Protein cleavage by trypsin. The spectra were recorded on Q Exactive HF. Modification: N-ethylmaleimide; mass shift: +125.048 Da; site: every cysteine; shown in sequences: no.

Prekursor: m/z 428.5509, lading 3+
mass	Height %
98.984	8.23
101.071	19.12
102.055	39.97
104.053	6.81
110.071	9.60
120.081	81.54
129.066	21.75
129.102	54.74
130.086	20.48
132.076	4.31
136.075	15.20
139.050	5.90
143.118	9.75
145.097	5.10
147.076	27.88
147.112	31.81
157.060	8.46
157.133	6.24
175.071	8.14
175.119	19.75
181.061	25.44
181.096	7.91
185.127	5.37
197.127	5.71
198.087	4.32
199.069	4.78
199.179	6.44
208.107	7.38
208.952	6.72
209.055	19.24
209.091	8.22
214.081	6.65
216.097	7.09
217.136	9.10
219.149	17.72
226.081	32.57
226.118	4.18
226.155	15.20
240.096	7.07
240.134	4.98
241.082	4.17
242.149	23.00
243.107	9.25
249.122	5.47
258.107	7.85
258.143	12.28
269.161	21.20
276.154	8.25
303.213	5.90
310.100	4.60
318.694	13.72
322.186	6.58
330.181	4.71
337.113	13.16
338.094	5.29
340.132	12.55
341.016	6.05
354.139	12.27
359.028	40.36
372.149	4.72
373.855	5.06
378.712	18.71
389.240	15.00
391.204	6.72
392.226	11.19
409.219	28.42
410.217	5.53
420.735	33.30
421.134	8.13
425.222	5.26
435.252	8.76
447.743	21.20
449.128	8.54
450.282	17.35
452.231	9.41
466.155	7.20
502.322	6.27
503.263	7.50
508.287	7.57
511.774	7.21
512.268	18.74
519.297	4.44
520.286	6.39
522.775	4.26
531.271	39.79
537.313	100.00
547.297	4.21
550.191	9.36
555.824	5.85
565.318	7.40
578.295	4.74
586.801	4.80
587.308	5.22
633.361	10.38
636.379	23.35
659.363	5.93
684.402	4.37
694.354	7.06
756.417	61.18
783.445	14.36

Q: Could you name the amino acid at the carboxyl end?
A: It is lysine (K).

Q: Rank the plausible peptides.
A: ENQEFVSFRK (99%)

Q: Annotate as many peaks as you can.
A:
  101.071 imm Q
  102.055 a1
  120.081 imm F
  129.102 y1-H2O
  130.086 y1-NH3
  147.112 y1
  216.097 a2
  226.081 b2-H2O
  269.161 y4 2+
  303.213 y2
  318.694 y5 2+
  354.139 b3-H2O
  372.149 b3
  392.226 y6 2+
  447.743 y7-H2O 2+
  450.282 y3
  511.774 y8-H2O 2+
  512.268 y8-NH3 2+
  519.297 y4-H2O
  520.286 y4-NH3
  537.313 y4
  636.379 y5
  783.445 y6

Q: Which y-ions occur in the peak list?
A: y1, y2, y3, y4, y5 and y6.

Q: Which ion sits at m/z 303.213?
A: The ion y2 gives the peak at m/z 303.213; it corresponds to the last 2 residues (RK), charge 1+.